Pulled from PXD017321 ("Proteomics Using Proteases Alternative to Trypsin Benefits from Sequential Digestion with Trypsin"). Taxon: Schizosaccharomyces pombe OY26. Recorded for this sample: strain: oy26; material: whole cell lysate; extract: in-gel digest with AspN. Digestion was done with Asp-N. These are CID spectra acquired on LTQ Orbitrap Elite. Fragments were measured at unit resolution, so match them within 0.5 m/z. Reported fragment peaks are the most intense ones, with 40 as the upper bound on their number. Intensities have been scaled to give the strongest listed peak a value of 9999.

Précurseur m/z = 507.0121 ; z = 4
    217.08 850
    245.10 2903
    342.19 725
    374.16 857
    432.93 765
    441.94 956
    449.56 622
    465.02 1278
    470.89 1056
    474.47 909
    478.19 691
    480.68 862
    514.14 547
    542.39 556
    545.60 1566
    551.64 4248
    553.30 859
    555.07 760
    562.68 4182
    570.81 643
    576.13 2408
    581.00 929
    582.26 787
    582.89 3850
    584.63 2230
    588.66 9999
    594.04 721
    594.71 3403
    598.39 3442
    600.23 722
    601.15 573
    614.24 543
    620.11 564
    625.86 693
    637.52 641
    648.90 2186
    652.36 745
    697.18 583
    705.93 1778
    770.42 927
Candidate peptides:
* DEEIENTALQTEKIHVR	0.99
PTMs: none; Share of listed intensity explained: 38%; Bonds covered: 9 of 16; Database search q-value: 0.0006; Protein match: RNA cytidine acetyltransferase (nat10, P87115); Residues: 672-688; Taxon: Schizosaccharomyces pombe
Fragment assignments: 217.08 a2; 245.10 b2; 374.16 b3; 441.94 y7(2+); 470.89 y12(3+); 551.64 y14(3+); 553.30 y9-H2O(2+); 562.68 y9(2+); 584.63 b15(3+); 594.71 y15(3+); 637.52 y16(3+); 652.36 y5; 770.42 y13(2+)